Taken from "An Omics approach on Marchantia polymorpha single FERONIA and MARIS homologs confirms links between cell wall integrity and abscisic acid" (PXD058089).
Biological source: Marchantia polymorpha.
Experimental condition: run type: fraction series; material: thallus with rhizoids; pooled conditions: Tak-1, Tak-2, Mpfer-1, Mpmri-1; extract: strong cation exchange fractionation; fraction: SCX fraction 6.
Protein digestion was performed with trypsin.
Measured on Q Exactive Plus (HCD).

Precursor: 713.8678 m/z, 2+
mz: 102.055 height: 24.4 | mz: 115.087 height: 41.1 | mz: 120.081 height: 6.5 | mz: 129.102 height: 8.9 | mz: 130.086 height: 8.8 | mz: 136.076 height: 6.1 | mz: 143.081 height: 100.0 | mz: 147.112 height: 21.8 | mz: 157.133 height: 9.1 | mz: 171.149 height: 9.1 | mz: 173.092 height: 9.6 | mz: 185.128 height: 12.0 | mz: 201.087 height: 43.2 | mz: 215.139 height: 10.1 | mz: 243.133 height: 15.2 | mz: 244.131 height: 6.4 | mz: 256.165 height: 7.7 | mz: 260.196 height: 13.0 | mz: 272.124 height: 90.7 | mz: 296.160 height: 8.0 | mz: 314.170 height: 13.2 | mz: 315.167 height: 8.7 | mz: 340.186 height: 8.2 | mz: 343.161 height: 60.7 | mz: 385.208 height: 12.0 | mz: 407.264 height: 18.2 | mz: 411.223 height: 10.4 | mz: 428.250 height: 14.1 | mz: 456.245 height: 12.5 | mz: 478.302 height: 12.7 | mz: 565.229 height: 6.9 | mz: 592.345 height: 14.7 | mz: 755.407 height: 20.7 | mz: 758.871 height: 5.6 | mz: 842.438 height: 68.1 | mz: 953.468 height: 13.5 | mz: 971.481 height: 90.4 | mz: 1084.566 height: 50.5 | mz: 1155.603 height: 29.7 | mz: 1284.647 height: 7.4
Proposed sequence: AAEALESYNAFLK
Reliability: 0.99
Chemical formula: C65H99N15O21; Theoretical neutral mass: 1425.7140 Da; Precursor mass error: +4.9 ppm; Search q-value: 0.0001; Precursor neutral mass: 1425.721 Da
Matched peaks: 102.055 [immonium E], 115.087 [a2], 120.081 [immonium F], 129.102 [y1-H2O], 130.086 [y1-NH3], 136.076 [immonium Y], 143.081 [b2], 147.112 [y1], 157.133 [int AL-CO], 173.092 [int AE-CO], 185.128 [int AL], 201.087 [int AE], 215.139 [int LE-CO], 243.133 [int LE], 244.131 [a3], 260.196 [y2], 272.124 [b3], 296.160 [int EAL-H2O], 314.170 [int EAL], 315.167 [a4], 343.161 [b4], 385.208 [int AEAL], 407.264 [y3], 428.250 [a5], 456.245 [b5], 478.302 [y4], 592.345 [y5], 755.407 [y6], 842.438 [y7], 953.468 [y8-H2O], 971.481 [y8], 1084.566 [y9], 1155.603 [y10], 1284.647 [y11]